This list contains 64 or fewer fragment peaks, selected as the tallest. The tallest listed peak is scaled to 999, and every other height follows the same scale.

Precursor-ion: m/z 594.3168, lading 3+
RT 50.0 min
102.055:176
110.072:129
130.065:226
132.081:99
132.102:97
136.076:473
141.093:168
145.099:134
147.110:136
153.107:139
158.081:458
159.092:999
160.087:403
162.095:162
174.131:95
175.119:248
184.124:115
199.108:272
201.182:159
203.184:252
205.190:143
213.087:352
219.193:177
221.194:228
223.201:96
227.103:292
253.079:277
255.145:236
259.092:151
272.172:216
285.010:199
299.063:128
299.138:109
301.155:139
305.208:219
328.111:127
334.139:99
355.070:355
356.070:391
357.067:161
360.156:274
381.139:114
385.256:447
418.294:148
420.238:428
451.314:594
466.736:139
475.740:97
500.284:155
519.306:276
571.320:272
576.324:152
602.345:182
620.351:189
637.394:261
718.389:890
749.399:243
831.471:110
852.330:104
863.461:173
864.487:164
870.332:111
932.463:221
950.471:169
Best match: (itraq8)-DVTENSIFADLPR (high, 99%)
PTMs: an iTRAQ 8-plex tag on the N-terminus; Formula: C71[13C]7H125N20[15N]O26; Precursor error: -1.4 ppm; Share of listed intensity explained: 30%; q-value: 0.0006; Protein match: Cysteine--tRNA ligase, cytoplasmic (C7M84_014394, A0A3R7QHD6); Protein positions: 194-206; Protein's organism: Penaeus vannamei; Precursor neutral mass: 1779.929 Da
Fragment matches:
- 102.055: E immonium
- 175.119: y1+
- 255.145: y2-NH3+
- 272.172: y2+
- 334.139: internal FAD
- 385.256: y3+
- 420.238: b1+
- 500.284: y4+
- 519.306: b2+
- 571.320: y5+
- 602.345: b3-H2O+
- 620.351: b3+
- 718.389: y6+
- 749.399: b4+
- 831.471: y7+
- 932.463: b6-H2O+
- 950.471: b6+

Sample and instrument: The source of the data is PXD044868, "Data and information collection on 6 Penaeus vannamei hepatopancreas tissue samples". Sampled organism(s): Penaeus vannamei. Sample details: material: hepatopancreas; treatment: white spot syndrome virus infection; time: 12 h post infection. enzyme=trypsin. Spectra were acquired on Q Exactive HF.